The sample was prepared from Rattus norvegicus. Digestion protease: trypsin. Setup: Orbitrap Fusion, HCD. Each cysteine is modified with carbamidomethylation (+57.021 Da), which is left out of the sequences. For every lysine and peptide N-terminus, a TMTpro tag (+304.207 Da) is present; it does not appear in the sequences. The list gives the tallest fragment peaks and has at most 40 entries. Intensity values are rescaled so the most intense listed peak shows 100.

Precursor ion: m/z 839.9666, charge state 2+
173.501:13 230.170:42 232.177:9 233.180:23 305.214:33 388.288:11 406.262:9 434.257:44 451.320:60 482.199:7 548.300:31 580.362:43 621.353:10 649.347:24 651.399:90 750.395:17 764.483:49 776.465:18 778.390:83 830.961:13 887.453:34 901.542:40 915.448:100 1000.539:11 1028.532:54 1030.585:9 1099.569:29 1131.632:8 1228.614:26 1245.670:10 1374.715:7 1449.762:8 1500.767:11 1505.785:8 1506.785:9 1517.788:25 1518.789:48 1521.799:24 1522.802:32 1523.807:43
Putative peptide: ENTEHLAEK
Assignment confidence: 0.99
Modified residues: only the fixed ones
Formula: C60[13C]14H121N15[15N]4O24
Monoisotopic mass: 1677.9183 Da
Bond coverage: 8 of 8
Order not shown by the fragments: none
Annotated peaks: {"451.320": "y1", "580.362": "y2", "651.399": "y3", "764.483": "y4", "901.542": "y5", "1030.585": "y6", "1131.632": "y7", "1245.670": "y8", "434.257": "b1", "548.300": "b2", "649.347": "b3", "778.390": "b4", "915.448": "b5", "1028.532": "b6", "1099.569": "b7", "1228.614": "b8", "406.262": "a1", "621.353": "a3", "750.395": "a4", "887.453": "a5", "1000.539": "a6", "830.961": "p-H2O 2+", "482.199": "int. NTEH", "305.214": "cleaved tag"}